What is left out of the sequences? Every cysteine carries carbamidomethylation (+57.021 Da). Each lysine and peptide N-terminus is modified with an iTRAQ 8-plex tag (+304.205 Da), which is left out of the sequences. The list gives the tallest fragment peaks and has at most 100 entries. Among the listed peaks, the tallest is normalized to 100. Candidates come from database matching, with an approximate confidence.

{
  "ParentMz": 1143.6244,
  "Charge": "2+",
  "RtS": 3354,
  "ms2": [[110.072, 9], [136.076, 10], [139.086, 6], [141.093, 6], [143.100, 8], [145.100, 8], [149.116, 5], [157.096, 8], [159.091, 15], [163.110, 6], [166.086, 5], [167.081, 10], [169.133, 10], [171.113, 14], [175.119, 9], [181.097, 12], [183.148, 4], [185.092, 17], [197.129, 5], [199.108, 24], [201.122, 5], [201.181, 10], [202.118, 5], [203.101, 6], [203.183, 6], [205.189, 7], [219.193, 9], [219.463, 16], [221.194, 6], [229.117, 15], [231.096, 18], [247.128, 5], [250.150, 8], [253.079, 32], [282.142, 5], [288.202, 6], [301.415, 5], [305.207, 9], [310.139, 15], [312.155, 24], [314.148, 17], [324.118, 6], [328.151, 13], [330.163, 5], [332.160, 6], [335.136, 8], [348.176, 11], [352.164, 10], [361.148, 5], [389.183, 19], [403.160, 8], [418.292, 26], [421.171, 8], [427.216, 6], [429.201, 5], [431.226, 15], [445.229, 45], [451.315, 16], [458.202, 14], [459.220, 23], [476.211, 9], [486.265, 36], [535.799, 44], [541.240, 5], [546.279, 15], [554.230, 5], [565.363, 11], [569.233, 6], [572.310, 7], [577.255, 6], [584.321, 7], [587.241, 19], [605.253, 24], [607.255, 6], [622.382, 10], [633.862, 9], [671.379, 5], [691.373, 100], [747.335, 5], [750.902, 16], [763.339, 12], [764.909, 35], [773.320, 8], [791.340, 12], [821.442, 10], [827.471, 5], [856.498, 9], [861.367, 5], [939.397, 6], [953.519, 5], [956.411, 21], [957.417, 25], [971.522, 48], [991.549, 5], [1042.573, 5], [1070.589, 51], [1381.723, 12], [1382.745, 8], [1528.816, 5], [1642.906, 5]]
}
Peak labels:
247.128 → y2
348.176 → y3
445.229 → y4
546.279 → y5
418.292 → b1
565.363 → b2
622.382 → b3
856.498 → b5
971.522 → b6
1070.589 → b7
633.862 → b9++
1381.723 → b10
691.373 → b10++
1528.816 → b11
764.909 → b11++
821.442 → b12++
229.117 → y2-H2O
330.163 → y3-H2O
427.216 → y4-H2O
953.519 → b6-H2O
310.139 → PTE-H2O internal
312.155 → DVP internal
328.151 → PTE internal
459.220 → PVDF internal
572.310 → PVDFI internal
671.379 → PVDFIV internal
110.072 → immonium H
ID: LFGPHDVPVDFIVTPTEV - 99%
Mods: only the fixed ones | Molecular formula: C101[13C]7H164N23[15N]O30 | Precursor mass error: +4.0 ppm | Bond coverage: 14 of 17 | Taxon: Penaeus vannamei | Measured neutral mass: 2285.234 Da | Termini: one end was not made by the enzyme | Order taken from the database: P4-H5, P8-V9, E17-V18

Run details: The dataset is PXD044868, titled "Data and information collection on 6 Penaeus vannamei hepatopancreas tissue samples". Organism(s): Penaeus vannamei. The sample: material: hepatopancreas; treatment: white spot syndrome virus infection; time: 12 h post infection. The proteins underwent trypsin digestion. Data were collected on Q Exactive HF.